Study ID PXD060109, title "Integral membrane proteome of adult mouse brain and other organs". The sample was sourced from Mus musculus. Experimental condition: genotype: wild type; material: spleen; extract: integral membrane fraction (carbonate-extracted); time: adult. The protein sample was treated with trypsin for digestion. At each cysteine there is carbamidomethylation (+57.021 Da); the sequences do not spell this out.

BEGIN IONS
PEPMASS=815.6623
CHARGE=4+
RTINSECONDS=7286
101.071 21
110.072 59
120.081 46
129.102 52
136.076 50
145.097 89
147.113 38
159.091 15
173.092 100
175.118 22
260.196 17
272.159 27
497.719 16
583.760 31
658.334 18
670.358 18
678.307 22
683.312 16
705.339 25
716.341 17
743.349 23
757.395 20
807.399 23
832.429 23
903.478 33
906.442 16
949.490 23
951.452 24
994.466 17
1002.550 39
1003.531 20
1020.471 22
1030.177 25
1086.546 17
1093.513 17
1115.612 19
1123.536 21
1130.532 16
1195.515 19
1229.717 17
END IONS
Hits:
1. TAVIDHHNYDVS(+27.99)DLGQHTLIVADTENLLK (very weak)
2. TAVIDHHNYDVSDLGQHT(+27.99)LIVADTENLLK (very weak)
The site of the modification is ambiguous.
Interpreted peaks under the best match:
147.113  y1
260.196  y2
832.429  y7
903.478  y8
1002.550  y9
1115.612  y10
173.092  b2
272.159  b3
583.760  b10++
129.102  y1-H2O
145.097  a2
101.071  imm Q
110.072  imm H
136.076  imm Y